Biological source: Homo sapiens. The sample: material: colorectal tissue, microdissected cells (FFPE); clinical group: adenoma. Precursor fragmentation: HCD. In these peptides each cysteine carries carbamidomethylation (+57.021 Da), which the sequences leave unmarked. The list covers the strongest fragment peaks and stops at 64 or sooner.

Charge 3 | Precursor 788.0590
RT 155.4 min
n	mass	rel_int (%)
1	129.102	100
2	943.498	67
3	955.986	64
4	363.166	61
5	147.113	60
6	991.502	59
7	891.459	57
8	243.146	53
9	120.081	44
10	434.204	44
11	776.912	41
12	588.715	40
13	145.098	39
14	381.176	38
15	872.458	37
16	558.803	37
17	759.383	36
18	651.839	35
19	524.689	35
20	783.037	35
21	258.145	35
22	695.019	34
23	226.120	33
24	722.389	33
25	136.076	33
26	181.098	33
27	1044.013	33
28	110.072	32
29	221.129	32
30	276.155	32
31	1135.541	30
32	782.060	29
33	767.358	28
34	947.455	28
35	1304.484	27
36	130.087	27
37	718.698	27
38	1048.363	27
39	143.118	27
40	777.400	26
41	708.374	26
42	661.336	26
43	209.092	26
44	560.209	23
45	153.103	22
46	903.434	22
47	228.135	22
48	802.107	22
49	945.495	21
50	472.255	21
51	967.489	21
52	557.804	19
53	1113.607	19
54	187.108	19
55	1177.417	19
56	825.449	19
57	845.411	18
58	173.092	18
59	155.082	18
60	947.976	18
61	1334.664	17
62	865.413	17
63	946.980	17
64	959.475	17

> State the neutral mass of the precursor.
With 1.00728 as the proton mass, (m/z − 1.00728) × 3 = 2361.155 Da.

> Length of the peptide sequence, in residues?
Number of residues: 21.

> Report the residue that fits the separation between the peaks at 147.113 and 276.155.
Here the gap is 129.042, a match for glutamate (E) with its residue mass of 129.043.

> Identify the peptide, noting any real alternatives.
1) [Gln->pyro-Glu]-QPATAETQHIADQVRSQLEEK - 0.99

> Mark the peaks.
147.113 → y1+
276.155 → y2+
558.803 → y9++
651.839 → y11++
708.374 → y12++
776.912 → y13++
891.459 → y15++
955.986 → y16++
991.502 → y17++
695.019 → y18+++
718.698 → y19+++
209.092 → b2+
381.176 → b4+
1044.013 → b19++
129.102 → y1-H2O+
130.087 → y1-NH3+
258.145 → y2-H2O+
872.458 → y7-NH3+
946.980 → y16-H2O++
947.455 → y16-NH3++
363.166 → b4-H2O+
434.204 → b5-H2O+
181.098 → a2+
782.060 → precursor-H2O+++
145.098 → int. AT-CO
155.082 → int. AT-H2O
173.092 → int. AT
228.135 → int. QV
110.072 → imm(H)